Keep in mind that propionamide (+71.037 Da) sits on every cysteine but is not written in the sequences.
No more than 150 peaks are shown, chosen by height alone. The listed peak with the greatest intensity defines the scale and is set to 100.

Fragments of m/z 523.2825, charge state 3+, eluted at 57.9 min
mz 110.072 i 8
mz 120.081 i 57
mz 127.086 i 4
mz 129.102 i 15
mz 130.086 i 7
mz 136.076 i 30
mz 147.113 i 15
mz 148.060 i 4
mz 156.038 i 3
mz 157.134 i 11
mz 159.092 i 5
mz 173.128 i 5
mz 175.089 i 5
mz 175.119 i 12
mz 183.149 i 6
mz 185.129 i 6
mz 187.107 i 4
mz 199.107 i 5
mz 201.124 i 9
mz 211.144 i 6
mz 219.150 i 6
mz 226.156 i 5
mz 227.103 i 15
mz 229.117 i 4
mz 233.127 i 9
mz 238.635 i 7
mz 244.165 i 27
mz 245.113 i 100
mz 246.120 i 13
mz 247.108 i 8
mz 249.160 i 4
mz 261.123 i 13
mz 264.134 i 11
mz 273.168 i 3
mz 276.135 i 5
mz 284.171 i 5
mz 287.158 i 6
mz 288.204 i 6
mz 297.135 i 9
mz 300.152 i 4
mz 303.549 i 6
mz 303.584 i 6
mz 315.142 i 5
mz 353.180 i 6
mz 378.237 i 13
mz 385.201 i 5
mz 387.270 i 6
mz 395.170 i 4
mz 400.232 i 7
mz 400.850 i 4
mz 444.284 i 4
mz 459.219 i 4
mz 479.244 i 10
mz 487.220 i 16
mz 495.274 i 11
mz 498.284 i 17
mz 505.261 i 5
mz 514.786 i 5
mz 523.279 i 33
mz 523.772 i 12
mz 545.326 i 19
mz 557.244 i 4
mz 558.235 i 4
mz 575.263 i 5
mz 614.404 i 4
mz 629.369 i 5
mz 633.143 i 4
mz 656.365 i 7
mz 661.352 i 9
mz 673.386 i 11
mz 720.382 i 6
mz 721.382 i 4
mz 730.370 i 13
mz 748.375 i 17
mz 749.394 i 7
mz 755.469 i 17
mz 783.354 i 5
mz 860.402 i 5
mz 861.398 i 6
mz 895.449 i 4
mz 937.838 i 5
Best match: RPMLYSFQTSLPK (0.99)
Molecular formula: C72H114N18O19S; Calculated monoisotopic mass: 1566.8228 Da; Error: +1.8 ppm; Share of listed intensity explained: 38%; Protein match: Carnitine O-palmitoyltransferase 1, muscle isoform (CPT1B, Q58DK1); Location: 162-174; Observed mass: 1566.826 Da; Order taken from the database: R1-M3, S10-L11
Peak assignments:
m/z 147.113: y1 +K
m/z 244.165: y2 +P
m/z 444.284: y4 +SL
m/z 545.326: y5 +T
m/z 273.168: y5^2
m/z 673.386: y6 +Q
m/z 385.201: b3 +RPM
m/z 498.284: b4 +L
m/z 661.352: b5 +Y
m/z 748.375: b6 +S
m/z 895.449: b7 +F
m/z 129.102: y1-H2O
m/z 130.086: y1-NH3
m/z 226.156: y2-H2O
m/z 656.365: y6-NH3
m/z 730.370: b6-H2O
m/z 720.382: a6
m/z 523.279: parent^3
m/z 120.081: Imm-F
m/z 136.076: Imm-Y
m/z 721.382: a6 iso1

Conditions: The sample material stems from Bos taurus. The sample: strain: German Holstein; material: kidney cortex and medulla; medium: total mixed ration, 15% crude protein. Digest: trypsin. MS/MS acquired on Q Exactive HF.